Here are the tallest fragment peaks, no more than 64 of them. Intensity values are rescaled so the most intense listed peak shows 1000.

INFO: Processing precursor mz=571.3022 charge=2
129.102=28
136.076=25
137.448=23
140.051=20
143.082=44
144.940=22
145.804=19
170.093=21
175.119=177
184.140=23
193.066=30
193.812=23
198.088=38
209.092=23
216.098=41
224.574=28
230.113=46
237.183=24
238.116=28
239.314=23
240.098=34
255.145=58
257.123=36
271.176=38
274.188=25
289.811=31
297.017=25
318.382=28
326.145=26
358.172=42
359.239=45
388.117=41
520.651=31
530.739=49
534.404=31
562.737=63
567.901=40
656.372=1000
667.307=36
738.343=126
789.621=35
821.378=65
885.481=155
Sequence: AANTQPAEALR
Confidence: firm
Mods: none
Intensity explained: 61%
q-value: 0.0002
Protein's organism: Candidatus Thiodictyon
Observed mass: 1140.590 Da
Explained peaks:
143.082,b2
175.119,y1
198.088,int(NT-H2O)
216.098,int(NT)
230.113,int(TQ)
240.098,b3-NH3
257.123,b3
271.176,y2-NH3
358.172,b4
359.239,y3
656.372,y6
885.481,y8

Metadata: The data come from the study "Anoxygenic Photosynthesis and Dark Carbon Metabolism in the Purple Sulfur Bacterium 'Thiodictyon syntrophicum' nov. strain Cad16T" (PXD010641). The sample is from Candidatus Thiodictyon syntrophicum str. Cad16. Recorded for this sample: strain: Cad16T; genome: GCA_002813775.1; material: cells from in situ dialysis bag culture; medium: autotrophic Pfennig's medium II; setting: Lake Cadagno chemocline, in situ. Digestion protease: trypsin. MS2 spectra: HCD, acquired on Q Exactive.